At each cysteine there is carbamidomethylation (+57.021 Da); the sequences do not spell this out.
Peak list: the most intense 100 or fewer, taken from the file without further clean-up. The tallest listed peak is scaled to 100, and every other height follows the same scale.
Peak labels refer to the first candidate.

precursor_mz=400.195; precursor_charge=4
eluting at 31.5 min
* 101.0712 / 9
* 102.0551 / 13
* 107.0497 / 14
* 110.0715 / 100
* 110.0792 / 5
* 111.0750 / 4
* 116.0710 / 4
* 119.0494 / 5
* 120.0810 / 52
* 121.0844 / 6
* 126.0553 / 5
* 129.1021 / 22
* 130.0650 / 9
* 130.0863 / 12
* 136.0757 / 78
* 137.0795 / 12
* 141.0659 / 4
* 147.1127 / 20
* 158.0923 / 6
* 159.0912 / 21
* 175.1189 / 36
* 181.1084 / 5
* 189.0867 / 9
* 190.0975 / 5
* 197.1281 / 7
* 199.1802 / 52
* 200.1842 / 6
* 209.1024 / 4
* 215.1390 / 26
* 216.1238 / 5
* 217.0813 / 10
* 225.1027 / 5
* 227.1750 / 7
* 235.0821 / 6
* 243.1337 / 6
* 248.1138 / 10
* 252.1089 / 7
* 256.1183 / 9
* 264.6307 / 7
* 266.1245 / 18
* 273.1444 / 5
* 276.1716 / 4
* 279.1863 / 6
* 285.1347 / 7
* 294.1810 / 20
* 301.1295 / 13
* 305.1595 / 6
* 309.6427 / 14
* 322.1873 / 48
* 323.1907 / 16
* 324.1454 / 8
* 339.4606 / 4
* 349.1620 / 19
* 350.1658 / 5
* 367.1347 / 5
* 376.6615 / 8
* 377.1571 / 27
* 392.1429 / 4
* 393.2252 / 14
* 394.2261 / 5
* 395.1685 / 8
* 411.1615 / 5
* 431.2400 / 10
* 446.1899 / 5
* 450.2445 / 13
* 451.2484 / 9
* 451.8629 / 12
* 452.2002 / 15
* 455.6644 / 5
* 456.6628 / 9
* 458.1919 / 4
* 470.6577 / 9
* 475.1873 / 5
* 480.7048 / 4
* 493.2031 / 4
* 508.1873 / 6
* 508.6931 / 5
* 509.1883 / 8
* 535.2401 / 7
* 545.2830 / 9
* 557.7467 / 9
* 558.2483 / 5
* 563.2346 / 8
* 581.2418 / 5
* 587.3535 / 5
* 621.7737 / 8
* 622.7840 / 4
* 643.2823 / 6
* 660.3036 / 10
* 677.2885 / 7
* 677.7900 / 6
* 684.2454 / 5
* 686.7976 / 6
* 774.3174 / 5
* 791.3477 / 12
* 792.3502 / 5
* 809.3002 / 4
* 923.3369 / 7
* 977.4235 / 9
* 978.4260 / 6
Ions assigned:
m/z 102.06: imm E
m/z 110.07: imm H
m/z 111.08: imm H isotope
m/z 120.08: imm F
m/z 121.08: imm F isotope
m/z 129.10: y1-H2O
m/z 130.09: y1-NH3
m/z 147.11: y1
m/z 159.09: imm W
m/z 199.18: a2
m/z 200.18: a2 isotope
m/z 216.12: y3 2+
m/z 227.18: b2
m/z 264.63: y4-NH3 2+
m/z 266.12: internal-GAH
m/z 273.14: y4 2+
m/z 276.17: y2-H2O
m/z 294.18: y2
m/z 367.13: internal-DNH
m/z 395.17: internal-EGAH
m/z 431.24: y3
m/z 452.20: internal-GAHW
m/z 480.70: y7-NH3 2+
m/z 545.28: y4
m/z 557.75: y8 2+
m/z 558.25: y8 2+ isotope
m/z 621.77: y10 2+
m/z 643.28: y5-NH3
m/z 660.30: y5
m/z 677.29: y11-H2O 2+
m/z 677.79: y11-H2O 2+ isotope
m/z 774.32: y6-NH3
m/z 791.35: y6
m/z 792.35: y6 isotope
m/z 977.42: y7
m/z 978.43: y7 isotope
Best match: LLEGAHWMDNHFK (near certain, 99%)
Modifications: none | Chemical formula: C73H104N20O19S | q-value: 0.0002 | Source protein: Glucose-6-phosphate isomerase (LOC106587569, A0A1S3PV75) | Taxon: Salmo salar | Precursor neutral mass: 1596.751 Da | Residues the ladder does not order: G4-A5

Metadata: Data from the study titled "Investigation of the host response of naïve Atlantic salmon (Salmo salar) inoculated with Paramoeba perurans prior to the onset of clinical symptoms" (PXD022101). Material from Salmo salar was analysed. Recorded for this sample: material: blood serum. The protease here was trypsin. Instrument: Q Exactive, HCD.